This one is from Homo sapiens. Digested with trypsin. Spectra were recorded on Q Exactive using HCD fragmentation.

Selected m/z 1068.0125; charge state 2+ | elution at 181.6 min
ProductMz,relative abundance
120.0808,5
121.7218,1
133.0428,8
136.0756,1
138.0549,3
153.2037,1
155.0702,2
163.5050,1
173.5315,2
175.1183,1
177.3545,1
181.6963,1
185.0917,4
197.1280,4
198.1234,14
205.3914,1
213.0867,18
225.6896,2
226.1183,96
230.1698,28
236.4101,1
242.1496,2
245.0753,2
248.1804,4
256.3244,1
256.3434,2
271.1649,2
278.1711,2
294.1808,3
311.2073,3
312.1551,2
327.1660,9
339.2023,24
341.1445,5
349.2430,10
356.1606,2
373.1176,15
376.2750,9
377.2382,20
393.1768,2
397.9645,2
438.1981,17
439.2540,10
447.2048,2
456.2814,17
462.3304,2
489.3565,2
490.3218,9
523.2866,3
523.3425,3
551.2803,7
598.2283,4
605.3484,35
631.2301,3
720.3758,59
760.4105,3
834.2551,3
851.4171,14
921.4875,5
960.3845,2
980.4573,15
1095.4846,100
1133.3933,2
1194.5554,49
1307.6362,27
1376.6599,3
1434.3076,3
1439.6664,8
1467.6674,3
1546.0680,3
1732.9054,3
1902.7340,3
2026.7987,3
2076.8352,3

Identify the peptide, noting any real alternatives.
[+229.1629]-FIDDMEDVLC[+57.0215]PDPQIV
Probability: 99%

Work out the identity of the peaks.
immonium F 120.0808
immonium C(cam) 133.0428
internal PD-CO 185.0917
internal PQ-CO 198.1234
internal PD 213.0867
internal PQ 226.1183
cleaved tag 230.1698
internal QI 242.1496
internal ED 245.0753
internal PQI 339.2023
internal DPQ 341.1445
a_1 349.2430
internal C[+57.0215]PD 373.1176
b_1 377.2382
internal PDPQ 438.1981
y_4-NH3 439.2540
y_4 456.2814
a_2 462.3304
b_2 490.3218
internal PDPQI 551.2803
b_3 605.3484
b_4 720.3758
b_5 851.4171
b_6 980.4573
b_7 1095.4846
b_8 1194.5554
b_9 1307.6362
a_10 1439.6664
b_10 1467.6674

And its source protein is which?
Collagen alpha-2(VI) chain (COL6A2, P12110), residues 797 to 812.

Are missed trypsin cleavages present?
Missed cleavages: none.

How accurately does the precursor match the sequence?
The m/z calculates to 1068.0155, so the error is -2.8 ppm.

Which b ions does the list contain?
b1, b2, b3, b4, b5, b6, b7, b8, b9 and b10.